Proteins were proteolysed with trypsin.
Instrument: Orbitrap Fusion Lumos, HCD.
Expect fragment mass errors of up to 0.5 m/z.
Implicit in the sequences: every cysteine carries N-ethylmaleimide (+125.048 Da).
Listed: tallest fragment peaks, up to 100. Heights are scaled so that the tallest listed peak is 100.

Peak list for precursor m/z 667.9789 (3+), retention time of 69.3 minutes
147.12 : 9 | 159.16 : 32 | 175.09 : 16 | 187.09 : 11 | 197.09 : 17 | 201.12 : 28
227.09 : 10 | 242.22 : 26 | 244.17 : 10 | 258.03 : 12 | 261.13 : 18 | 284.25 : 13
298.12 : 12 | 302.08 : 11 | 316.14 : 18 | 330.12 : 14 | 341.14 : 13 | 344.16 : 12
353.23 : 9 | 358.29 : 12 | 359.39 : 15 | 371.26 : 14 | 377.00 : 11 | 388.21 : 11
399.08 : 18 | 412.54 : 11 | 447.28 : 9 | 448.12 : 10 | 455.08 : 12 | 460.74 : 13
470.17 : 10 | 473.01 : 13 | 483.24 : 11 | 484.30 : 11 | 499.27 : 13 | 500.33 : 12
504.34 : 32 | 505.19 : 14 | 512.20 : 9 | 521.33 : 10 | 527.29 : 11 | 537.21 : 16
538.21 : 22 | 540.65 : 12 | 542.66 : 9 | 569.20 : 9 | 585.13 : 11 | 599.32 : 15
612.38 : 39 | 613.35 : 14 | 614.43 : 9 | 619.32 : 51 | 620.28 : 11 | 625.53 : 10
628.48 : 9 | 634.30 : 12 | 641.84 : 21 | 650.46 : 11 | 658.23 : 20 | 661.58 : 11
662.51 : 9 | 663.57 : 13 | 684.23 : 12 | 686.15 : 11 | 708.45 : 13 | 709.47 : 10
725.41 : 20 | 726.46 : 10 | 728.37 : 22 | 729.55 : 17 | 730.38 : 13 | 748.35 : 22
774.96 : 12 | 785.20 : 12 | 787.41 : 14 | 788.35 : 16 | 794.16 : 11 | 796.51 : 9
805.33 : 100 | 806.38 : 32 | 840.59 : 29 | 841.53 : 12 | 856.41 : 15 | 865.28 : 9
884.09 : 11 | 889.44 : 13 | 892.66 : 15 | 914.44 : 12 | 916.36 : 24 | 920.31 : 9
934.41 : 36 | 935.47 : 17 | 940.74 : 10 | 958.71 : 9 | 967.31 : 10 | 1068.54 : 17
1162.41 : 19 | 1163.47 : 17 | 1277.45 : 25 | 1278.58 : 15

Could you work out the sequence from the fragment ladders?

The 3+ precursor at m/z 667.9789 corresponds to a neutral mass of 2000.915 Da.

y series read C-terminus first; origin at water plus a proton (19.018):
y1 147.12: +128.10 = K/Q
y2 261.13: +114.01 = N
y3 447.28: +186.15 = W
y4 504.34: +57.06 = G
y5 619.32: +114.98 = D
y6 748.35: +129.03 = E
y7 805.33: +56.98 = G
y8 934.41: +129.08 = E
y9 1162.41: +228.00 = C(+125.05)
y10 1277.45: +115.04 = D
What is left from the last y ion to MH+: 724.47 = a stretch of undetermined residues

b series, read from the N-terminus, beginning at a proton (1.007):
b2 242.22: +241.21 = possibly K/Q + L/I (order not shown)
b3 371.26: +129.04 = E
b4 499.27: +128.01 = K/Q
b5 612.38: +113.11 = L/I
b6 725.41: +113.03 = L/I
b7 840.59: +115.18 = D
b8 1068.54: +227.95 = C(+125.05)

That gives <gap 241.21>E(K/Q)LLDCEGEDGWN(K/Q); these steps do not settle the rest. L is written for L/I.

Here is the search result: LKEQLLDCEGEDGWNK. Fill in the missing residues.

241.21: LK, 241.179 by calculation
Total: 2000.915 Da calculated, 2000.915 Da from the precursor.

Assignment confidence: 99%
Marked peaks:
147.12,y(1)
261.13,y(2)
447.28,y(3)
504.34,y(4)
619.32,y(5)
748.35,y(6)
805.33,y(7)
934.41,y(8)
1162.41,y(9)
1277.45,y(10)
242.22,b(2)
371.26,b(3)
499.27,b(4)
612.38,b(5)
725.41,b(6)
840.59,b(7)
1068.54,b(8)
599.32,b(9)²⁺
244.17,y(2)-NH3
788.35,y(7)-NH3
353.23,b(3)-H2O
708.45,b(6)-NH3
159.16,immonium W
505.19,y(4)+i
613.35,b(5)+i
620.28,y(5)+i
726.46,b(6)+i
806.38,y(7)+i
841.53,b(7)+i
935.47,y(8)+i
1163.47,y(9)+i
1278.58,y(10)+i